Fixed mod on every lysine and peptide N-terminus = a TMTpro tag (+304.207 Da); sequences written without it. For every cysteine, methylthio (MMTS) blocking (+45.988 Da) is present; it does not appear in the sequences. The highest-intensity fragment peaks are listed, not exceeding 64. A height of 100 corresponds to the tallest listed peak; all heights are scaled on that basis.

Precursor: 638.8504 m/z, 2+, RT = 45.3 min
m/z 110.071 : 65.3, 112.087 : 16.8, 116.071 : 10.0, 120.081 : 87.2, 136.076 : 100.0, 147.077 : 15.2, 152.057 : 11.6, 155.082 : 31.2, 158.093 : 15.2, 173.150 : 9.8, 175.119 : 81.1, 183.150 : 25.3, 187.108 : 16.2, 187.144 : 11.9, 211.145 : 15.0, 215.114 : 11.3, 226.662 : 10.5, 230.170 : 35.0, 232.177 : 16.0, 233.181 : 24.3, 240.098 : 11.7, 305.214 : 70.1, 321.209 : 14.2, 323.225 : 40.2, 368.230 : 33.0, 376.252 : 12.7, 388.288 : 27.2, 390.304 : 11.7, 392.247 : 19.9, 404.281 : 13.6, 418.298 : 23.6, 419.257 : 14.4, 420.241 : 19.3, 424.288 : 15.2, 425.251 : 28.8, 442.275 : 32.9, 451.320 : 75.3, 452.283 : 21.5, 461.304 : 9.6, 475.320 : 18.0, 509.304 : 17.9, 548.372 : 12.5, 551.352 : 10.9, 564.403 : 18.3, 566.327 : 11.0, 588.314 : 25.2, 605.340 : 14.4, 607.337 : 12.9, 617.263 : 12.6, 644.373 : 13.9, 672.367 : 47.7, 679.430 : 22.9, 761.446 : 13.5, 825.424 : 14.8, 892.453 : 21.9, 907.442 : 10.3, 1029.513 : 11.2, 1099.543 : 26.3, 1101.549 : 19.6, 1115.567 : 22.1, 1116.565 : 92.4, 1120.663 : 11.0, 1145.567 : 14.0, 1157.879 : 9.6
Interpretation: FGYYGPLR
Posterior probability: 0.99
Modified residues: only the fixed ones
Matched intensity: 41%
Bond coverage: 6 of 7
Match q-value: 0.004
Identified fragments:
- 136.08: Imm-Y
- 120.08: Imm-F
- 175.12: y1+
- 305.21: tag ion
- 672.37: b3+
- 368.23: y3-NH3+
- 442.28: y4+
- 425.25: y4-NH3+
- 588.31: y5-NH3+
- 892.45: b5+
- 452.28: b1+
- 509.30: b2+
- 112.09: Imm-R-NH3
- 158.09: y1-NH3+
- 424.29: a1+
- 825.42: y7+
- 605.34: y5+
- 644.37: a3+

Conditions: This one is from Homo sapiens. Sample details: strain: LNCaP; material: nuclear lysate. Protease for the digest: trypsin. Tandem mass spectra were obtained on Orbitrap Exploris 480 by means of HCD fragmentation.